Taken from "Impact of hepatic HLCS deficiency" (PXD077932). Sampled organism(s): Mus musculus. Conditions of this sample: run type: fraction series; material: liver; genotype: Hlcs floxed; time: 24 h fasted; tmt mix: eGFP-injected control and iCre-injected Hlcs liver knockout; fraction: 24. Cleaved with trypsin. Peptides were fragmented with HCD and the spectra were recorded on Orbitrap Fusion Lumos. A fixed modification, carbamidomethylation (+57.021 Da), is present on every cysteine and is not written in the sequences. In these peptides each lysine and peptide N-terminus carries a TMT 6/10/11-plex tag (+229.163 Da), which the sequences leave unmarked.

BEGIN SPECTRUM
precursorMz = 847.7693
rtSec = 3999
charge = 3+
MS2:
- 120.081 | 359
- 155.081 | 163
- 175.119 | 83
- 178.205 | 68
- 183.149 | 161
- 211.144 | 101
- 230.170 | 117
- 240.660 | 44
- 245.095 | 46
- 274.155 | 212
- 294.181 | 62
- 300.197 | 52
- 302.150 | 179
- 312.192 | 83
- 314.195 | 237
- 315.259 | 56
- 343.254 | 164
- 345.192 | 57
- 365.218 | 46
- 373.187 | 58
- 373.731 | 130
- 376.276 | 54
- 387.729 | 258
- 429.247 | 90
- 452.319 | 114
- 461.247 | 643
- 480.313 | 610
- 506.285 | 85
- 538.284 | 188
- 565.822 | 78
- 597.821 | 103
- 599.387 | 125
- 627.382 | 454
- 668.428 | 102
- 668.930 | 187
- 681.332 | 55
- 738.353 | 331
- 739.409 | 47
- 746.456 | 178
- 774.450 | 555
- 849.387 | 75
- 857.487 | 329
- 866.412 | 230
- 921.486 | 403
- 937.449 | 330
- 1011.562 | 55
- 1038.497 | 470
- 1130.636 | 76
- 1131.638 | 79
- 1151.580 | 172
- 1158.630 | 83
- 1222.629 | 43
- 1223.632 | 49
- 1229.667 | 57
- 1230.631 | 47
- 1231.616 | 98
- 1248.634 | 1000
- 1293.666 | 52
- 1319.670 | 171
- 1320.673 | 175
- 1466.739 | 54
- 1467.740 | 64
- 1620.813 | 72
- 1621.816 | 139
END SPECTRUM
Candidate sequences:
1. LHFFM(+15.99)PGFAPLTAQGSQQYR (0.99)
Mods: oxidation on M5 | Calculated mass: 2540.2837 Da | Error: +0.9 ppm | Bond coverage: 15 of 19 | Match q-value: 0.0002 | Protein: Tubulin beta-1 chain (Tubb1, A2AQ07) | Residues: 263-282
Ion assignments:
1248.634  y11
461.247  b5++
480.313  b2
774.450  b4
1038.497  y9
627.382  b3
921.486  b5
120.081  immonium F
738.353  y6
937.449  y8
857.487  b5-CH4SO
387.729  b4++
314.195  b3++
866.412  y7
538.284  b7++
302.150  internal-PGF
746.456  a4
1320.673  y12 M+1
1151.580  y10
1319.670  y12
343.254  b1
155.081  internal-PG
183.149  internal-PL-CO
1621.816  y15 M+1
599.387  a3
230.170  tag ion
452.319  a2
211.144  internal-PL
1231.616  y11-NH3
429.247  internal-FAPL
175.119  y1
312.192  internal-PLT
1158.630  b8-CH4SO
849.387  y7-NH3
1620.813  y15
1467.740  y13 M+1
294.181  internal-PLT-H2O
373.187  internal-PGFA
1229.667  b9-CH4SO
315.259  a1
681.332  y5
1011.562  b7-CH4SO
1466.739  y13
1293.666  b9
1223.632  b8 M+1
1230.631  y11-H2O
245.095  internal-M(+15.99)P
240.660  b2++
1222.629  b8